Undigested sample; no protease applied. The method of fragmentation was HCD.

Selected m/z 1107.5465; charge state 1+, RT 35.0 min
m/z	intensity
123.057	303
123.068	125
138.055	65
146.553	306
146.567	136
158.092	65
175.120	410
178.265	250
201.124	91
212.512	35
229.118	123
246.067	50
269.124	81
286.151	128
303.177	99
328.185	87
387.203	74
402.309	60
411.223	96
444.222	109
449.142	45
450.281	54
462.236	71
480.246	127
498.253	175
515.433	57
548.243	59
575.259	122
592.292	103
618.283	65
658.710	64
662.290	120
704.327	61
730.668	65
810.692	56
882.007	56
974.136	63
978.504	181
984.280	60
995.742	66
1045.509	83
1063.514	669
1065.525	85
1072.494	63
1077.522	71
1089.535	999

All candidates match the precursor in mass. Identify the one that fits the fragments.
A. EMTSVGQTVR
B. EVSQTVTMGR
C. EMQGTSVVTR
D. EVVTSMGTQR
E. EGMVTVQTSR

D; EVVTSMGTQR. Per candidate, the matched b and y ions number 3 for A, 3 for B, 2 for C, 7 for D and 2 for E.

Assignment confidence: 0.99
Marked peaks: 175.120 is y1+ +R, 303.177 is y2+ +Q, 592.292 is y5+ +MGT, 978.504 is y9+, 229.118 is b2+ +EV, 328.185 is b3+ +V, 704.327 is b7+, 575.259 is y5-NH3+, 662.290 is y6-NH3+, 498.253 is b5-H2O+, 201.124 is a2+, 1089.535 is p-H2O+